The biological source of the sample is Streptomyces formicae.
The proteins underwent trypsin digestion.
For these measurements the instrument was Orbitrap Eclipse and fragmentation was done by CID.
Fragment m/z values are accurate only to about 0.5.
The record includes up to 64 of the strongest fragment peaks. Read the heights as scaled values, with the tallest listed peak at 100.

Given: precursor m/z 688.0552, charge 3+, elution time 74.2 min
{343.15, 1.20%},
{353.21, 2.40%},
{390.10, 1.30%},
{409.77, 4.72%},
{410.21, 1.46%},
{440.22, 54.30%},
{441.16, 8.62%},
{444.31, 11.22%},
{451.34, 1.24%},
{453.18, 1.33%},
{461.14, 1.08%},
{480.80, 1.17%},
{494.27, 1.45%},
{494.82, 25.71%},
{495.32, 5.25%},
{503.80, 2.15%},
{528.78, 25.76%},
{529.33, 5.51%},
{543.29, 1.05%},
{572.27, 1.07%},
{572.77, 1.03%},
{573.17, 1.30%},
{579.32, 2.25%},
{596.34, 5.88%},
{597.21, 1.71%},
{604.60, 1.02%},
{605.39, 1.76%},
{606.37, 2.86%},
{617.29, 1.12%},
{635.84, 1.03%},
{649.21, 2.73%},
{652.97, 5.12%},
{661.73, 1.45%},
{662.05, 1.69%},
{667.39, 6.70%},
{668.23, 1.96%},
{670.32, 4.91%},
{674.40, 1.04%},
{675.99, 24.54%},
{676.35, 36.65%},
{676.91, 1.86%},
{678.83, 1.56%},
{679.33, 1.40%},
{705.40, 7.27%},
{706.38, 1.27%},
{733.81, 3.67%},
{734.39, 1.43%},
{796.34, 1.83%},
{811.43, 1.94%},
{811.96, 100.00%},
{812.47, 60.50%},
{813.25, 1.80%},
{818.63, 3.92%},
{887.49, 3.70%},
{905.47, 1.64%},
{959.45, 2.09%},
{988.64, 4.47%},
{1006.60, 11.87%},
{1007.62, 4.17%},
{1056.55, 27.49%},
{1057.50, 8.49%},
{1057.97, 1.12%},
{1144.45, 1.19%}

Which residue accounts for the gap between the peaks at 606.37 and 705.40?
The peaks are 99.03 apart, matching valine (V) with residue mass 99.07.

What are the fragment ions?
y4 (440.22), y5 +R (596.34), y6 +A (667.39), y8 +YE (959.45), y9 +P (1056.55), y9++ (528.78), b3 +[TMTpro]-TTV (606.37), b4 +V (705.40), b5 +L (818.63), b5++ (409.77), b7 +ST (1006.60), b7++ (503.80), b11++ (733.81), b12++ +R (811.96), y12-H2O++ (670.32), b6-H2O (887.49), b7-H2O (988.64), y4 iso1 (441.16), y5 iso1 (597.21), y6 iso1 (668.23), b4 iso1 (706.38), b7 iso1 (1007.62), y9 iso1 (1057.50)

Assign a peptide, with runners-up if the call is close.
[TMTpro]-TTVVLSTPYEARPPQV, high